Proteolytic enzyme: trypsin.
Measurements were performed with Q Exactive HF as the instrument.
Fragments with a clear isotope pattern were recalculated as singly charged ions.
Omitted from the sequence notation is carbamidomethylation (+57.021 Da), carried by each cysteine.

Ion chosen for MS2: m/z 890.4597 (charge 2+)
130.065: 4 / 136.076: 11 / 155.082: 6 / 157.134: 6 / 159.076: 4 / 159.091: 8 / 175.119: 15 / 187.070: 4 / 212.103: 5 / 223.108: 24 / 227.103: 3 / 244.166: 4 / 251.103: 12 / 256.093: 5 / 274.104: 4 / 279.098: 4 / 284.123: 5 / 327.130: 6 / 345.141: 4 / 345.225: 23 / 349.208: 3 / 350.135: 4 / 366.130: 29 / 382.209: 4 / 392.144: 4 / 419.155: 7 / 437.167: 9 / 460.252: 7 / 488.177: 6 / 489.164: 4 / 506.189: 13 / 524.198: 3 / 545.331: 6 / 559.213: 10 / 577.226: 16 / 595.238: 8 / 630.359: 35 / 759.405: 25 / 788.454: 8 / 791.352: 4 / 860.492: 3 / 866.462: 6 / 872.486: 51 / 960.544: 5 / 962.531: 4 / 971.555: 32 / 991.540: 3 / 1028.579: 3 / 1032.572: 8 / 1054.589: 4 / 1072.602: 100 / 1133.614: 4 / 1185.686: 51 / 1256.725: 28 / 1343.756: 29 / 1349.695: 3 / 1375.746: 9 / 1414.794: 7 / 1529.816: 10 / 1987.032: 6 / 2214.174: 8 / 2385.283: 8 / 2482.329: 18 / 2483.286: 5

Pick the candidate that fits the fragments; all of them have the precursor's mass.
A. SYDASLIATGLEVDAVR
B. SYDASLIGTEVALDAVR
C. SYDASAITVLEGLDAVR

SYDASAITVLEGLDAVR, listed as C. b and y ions that find a matching peak: 11 for A, 12 for B and 18 for C.

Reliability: confident
Interpreted peaks: 136.076: imm Y, 159.076: int(AS), 175.119: y1, 187.070: int(DA), 223.108: a2, 251.103: b2, 256.093: int(DAS-18), 274.104: int(DAS), 279.098: int(YD), 345.141: int(DASA), 345.225: y3, 350.135: int(YDA), 366.130: b3, 419.155: b4-18, 437.167: b4, 460.252: y4, 506.189: b5-18, 524.198: b5, 577.226: b6-18, 595.238: b6, 630.359: y6, 759.405: y7, 791.352: b8-18, 872.486: y8, 971.555: y9, 1054.589: y10-18, 1072.602: y10, 1185.686: y11, 1256.725: y12, 1343.756: y13, 1414.794: y14, 1529.816: y15